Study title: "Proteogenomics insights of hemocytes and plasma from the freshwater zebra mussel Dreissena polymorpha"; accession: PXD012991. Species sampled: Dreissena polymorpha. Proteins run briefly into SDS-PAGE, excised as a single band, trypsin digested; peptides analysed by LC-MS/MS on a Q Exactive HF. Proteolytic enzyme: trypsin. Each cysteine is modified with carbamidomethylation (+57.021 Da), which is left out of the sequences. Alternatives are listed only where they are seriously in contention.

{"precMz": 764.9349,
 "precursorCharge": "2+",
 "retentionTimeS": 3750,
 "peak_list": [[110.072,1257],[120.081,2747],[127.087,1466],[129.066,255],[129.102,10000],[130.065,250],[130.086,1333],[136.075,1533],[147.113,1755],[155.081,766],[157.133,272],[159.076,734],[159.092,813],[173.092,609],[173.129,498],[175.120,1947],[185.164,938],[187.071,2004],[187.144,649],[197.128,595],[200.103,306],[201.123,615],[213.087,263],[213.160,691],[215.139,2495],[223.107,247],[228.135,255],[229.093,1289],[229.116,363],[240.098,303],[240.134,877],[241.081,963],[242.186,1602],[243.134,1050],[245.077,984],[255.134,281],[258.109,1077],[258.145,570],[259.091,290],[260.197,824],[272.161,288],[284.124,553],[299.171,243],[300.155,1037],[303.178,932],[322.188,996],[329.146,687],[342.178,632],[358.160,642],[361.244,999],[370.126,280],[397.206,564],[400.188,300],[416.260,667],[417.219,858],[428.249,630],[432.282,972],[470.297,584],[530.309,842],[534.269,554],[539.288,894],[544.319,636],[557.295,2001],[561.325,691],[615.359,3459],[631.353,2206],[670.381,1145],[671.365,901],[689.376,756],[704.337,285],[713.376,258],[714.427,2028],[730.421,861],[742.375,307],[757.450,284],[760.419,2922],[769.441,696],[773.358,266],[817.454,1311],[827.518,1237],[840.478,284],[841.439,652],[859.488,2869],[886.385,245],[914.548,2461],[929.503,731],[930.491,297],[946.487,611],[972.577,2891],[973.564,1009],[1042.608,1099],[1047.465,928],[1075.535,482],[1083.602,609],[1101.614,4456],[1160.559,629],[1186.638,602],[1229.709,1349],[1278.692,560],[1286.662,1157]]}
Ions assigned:
ion	m/z
y1-18	129.102
y10	1101.614
y11^2	615.359
y7	760.419
y9	972.577
y8	859.488
b2	187.071
b5	557.295
y1	147.113
y2-18	242.186
y11	1229.709
y1-17	130.086
b6	670.381
b3	300.155
y3	361.244
y4	432.282
y6-18	671.365
b5-18	539.288
y2	260.197
y6	689.376
a2	159.076
b7	769.441
y5	561.325
internal AQE	329.146
b4	428.249
y10-18	1083.602
internal KEIV	470.297
a3	272.161
b8	840.478
internal VAQ	299.171
First choice: DALKEIVAQEATLK - secure, 99%
Modifications: none
Chemical formula: C67H117N17O23
Calculated mass: 1527.8508 Da
Precursor mass error: +2.9 ppm
Explained intensity: 47%
Bonds covered: 12 of 13
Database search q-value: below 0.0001
Protein: Thymosin beta (DPMN_113171, A0A9D4KH13)
Position in protein: 134-147
Species: Dreissena polymorpha
Neutral mass: 1527.855 Da